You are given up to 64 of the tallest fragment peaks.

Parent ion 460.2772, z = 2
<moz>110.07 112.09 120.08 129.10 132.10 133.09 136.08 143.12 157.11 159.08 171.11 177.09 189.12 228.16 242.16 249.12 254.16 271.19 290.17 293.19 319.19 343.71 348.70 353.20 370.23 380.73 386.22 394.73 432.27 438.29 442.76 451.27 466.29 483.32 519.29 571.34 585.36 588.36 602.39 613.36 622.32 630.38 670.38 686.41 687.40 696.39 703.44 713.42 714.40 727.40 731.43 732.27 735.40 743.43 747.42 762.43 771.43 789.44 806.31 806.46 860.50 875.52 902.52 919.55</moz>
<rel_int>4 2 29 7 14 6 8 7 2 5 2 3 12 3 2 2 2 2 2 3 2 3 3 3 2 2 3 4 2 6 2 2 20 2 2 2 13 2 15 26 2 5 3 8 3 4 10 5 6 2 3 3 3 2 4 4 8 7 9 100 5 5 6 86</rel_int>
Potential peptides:
1) RRGLFTGL, probability 99%
Calculated mass: 918.5399 Da
Mass error: -0.1 ppm
Share of listed intensity explained: 50%
Cleavages seen: 5 of 7
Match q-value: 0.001
Taxon: Homo sapiens
Order not shown by the fragments: R1-G3
Fragment annotation:
112.09 Imm-R-NH3
120.08 Imm-F
132.10 y1
171.11 y2-H2O
189.12 y2
242.16 b4++
290.17 y3
353.20 b3-NH3
370.23 b3
386.22 b7-NH3++
394.73 b7++
451.27 parent-H2O++
466.29 b4-NH3
483.32 b4
602.39 a5
613.36 b5-NH3
630.38 b5
703.44 a6
713.42 b6-H2O
714.40 b6-NH3
731.43 b6
771.43 b7-NH3
919.55 parent

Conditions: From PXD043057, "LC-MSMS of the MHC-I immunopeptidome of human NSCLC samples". Organism: Homo sapiens. Conditions of this sample: material: lung tumor tissue; clinical group: non-small cell lung carcinoma; extract: MHC class I immunoprecipitation (W6/32), eluted peptides. Protease digestion: not performed. Measurements were performed with orbitrap as the instrument.